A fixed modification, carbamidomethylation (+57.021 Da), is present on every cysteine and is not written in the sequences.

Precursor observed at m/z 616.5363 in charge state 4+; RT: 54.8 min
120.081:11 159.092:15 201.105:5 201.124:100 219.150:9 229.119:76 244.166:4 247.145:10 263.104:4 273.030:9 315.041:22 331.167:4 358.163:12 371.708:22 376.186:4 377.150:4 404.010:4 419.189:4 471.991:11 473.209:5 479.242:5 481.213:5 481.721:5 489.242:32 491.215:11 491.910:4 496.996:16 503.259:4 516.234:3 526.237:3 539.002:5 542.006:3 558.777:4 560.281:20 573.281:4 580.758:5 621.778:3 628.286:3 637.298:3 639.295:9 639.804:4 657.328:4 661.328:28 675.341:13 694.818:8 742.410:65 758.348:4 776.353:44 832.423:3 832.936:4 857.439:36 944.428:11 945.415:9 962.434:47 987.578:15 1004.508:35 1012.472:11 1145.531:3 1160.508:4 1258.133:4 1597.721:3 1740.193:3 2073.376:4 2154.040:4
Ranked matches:
  DLEVDGHFVTM(+15.99)QIWDTAGQER, 90%
Modifications: oxidation on M11; Formula: C106H159N29O37S; Theoretical neutral mass: 2462.1172 Da; Observed mass: 2462.116 Da; Order taken from the database: D1-L2, V4-V9, T10-Q12, G18-R21
Fragment ions: 120.081 (imm(F)), 159.092 (imm(W)), 201.124 (a2), 219.150 (int FV-CO), 229.119 (b2), 247.145 (int FV), 331.167 (y6^2+), 358.163 (b3), 377.150 (int TM(+15.99)Q), 473.209 (y8-NH3^2+), 481.721 (y8^2+), 489.242 (y4), 560.281 (y5), 621.778 (b11-H2O^2+), 661.328 (y6), 694.818 (b12^2+), 758.348 (y7-H2O), 776.353 (y7), 944.428 (y8-H2O), 945.415 (y8-NH3), 962.434 (y8), 1012.472 (b9)

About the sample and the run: The sample was sourced from Homo sapiens. Proteolysis was carried out with trypsin. Fragmentation | HCD.